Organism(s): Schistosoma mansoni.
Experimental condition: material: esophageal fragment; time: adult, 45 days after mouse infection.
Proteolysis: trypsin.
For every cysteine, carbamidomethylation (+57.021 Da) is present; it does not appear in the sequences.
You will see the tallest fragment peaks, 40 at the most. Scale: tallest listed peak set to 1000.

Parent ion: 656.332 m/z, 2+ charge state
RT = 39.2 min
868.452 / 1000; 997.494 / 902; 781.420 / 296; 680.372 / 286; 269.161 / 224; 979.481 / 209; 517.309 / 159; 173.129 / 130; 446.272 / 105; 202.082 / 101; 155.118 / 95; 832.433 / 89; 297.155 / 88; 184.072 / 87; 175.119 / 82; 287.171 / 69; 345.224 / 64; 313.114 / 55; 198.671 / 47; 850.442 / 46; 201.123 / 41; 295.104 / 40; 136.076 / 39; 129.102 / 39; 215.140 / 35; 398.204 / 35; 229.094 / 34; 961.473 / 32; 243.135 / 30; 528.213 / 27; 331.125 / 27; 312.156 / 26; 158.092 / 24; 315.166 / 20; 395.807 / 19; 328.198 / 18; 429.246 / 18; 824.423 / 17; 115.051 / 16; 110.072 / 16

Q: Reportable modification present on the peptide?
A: The answer is no.

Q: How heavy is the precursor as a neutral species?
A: With 1.00728 as the proton mass, (m/z − 1.00728) × 2 = 1310.649 Da.

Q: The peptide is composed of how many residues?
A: Length: 13 residues.

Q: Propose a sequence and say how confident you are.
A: GGSIESTYATGLR
Posterior probability: 0.99

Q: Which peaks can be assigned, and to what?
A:
115.051 b_2
136.076 immonium Y
158.092 y_1-NH3
173.129 internal SI-CO
175.119 y_1
184.072 b_3-H2O
201.123 internal SI
202.082 b_3
215.140 internal IE-CO
243.135 internal IE
287.171 a_4
297.155 b_4-H2O
315.166 b_4
328.198 y_3-NH3
345.224 y_3
429.246 y_4-NH3
446.272 y_4
517.309 y_5
680.372 y_6
781.420 y_7
850.442 y_8-H2O
868.452 y_8
979.481 y_9-H2O
997.494 y_9

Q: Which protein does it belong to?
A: DUF4139 domain-containing protein (A0A5K4ENJ7), residues 863 to 875; number of other genes with the same peptide: 5.